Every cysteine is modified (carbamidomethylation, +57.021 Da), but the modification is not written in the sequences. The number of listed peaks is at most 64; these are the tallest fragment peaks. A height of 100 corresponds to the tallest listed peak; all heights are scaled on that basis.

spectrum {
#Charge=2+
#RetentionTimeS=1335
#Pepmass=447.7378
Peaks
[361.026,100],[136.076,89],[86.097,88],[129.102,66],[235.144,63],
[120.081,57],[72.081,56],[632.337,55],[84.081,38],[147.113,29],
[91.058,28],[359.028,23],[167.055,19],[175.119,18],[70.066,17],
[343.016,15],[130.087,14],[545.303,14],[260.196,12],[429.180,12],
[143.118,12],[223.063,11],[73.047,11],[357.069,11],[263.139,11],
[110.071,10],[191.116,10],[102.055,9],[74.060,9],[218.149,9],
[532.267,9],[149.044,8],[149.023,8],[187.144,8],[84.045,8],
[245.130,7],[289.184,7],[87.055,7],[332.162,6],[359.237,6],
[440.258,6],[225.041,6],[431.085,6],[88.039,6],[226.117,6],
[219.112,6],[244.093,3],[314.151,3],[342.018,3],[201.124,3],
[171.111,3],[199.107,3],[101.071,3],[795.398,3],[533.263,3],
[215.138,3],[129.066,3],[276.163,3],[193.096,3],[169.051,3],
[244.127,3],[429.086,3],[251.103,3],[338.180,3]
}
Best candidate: VYSGEIAR
Conf.: near certain, 99%
Alternatives: nothing close
PTMs: none
Elemental formula: C39H63N11O13
Mass error: +0.4 ppm
Backbone bonds with an ion: 5 of 7
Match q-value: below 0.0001
Ion assignments: 136.076 imm(Y); 86.097 imm(L/I); 235.144 a2; 72.081 imm(V); 632.337 y6; 175.119 y1; 545.303 y5; 263.139 b2; 102.055 imm(E); 84.045 imm(E-H2O); 245.130 b2-H2O; 332.162 b3-H2O; 359.237 y3; 795.398 y7

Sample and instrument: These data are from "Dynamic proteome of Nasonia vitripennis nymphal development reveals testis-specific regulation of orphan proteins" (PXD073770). The sample was taken from Nasonia vitripennis. The digestion used trypsin. The instrument used was Q Exactive HF.